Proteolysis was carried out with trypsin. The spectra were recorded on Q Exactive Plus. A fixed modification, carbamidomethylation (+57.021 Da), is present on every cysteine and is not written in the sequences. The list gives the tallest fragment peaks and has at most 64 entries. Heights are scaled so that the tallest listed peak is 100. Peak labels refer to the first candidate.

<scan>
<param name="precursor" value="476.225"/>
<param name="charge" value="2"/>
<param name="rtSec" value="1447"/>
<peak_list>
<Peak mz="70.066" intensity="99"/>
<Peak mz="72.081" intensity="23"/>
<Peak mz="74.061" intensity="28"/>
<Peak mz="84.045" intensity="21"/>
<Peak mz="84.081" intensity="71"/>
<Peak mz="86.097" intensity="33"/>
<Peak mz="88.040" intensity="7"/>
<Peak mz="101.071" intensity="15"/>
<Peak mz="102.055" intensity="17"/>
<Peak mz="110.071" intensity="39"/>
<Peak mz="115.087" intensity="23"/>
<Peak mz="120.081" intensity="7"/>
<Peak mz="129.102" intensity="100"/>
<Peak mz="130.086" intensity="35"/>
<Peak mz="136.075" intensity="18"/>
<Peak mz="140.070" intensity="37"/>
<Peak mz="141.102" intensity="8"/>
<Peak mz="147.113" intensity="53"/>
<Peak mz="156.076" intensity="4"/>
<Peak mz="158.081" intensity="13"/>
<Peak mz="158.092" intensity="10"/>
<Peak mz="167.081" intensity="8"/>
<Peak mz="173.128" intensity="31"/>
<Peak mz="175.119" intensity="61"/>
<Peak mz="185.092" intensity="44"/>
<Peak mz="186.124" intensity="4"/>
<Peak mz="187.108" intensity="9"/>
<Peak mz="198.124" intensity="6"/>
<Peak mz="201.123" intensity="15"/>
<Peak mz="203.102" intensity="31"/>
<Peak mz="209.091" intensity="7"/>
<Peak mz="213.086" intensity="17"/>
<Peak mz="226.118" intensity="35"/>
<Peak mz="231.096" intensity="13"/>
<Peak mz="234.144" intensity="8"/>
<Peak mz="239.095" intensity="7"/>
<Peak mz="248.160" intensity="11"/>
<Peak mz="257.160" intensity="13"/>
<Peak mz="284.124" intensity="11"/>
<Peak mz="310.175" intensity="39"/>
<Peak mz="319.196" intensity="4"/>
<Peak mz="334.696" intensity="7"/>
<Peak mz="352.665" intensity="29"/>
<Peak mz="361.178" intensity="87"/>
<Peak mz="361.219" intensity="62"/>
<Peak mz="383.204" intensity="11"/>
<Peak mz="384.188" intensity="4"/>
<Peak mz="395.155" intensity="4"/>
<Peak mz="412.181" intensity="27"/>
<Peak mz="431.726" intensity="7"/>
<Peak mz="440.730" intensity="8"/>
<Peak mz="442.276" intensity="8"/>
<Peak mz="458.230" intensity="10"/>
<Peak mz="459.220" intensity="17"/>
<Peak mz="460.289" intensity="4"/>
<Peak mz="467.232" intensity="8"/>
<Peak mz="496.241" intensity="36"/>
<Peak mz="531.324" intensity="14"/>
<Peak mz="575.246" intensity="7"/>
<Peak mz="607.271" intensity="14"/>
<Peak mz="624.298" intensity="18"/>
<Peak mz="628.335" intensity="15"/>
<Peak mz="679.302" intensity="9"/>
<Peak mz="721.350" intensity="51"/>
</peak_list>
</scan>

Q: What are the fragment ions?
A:
- 70.066: imm. P
- 74.061: imm. T
- 84.045: imm. E-H2O
- 84.081: imm. K-NH3
- 101.071: imm. Q
- 102.055: a1
- 129.102: y1-H2O
- 130.086: y1-NH3
- 136.075: imm. Y
- 147.113: y1
- 203.102: a2
- 213.086: b2-H2O
- 231.096: b2
- 310.175: y2
- 352.665: y6-NH3++
- 361.178: y6++
- 384.188: int TPQG
- 412.181: int PQGE
- 496.241: y4
- 575.246: int PQGEY
- 607.271: y5-NH3
- 624.298: y5
- 721.350: y6

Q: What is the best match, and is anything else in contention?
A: ETPQGEYK - 95%

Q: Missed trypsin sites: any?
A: Zero missed sites.

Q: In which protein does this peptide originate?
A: Methyl-CpG-binding domain protein 1 (Mbd1, Q9Z2E2), residues 110 to 117.

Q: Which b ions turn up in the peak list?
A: b2.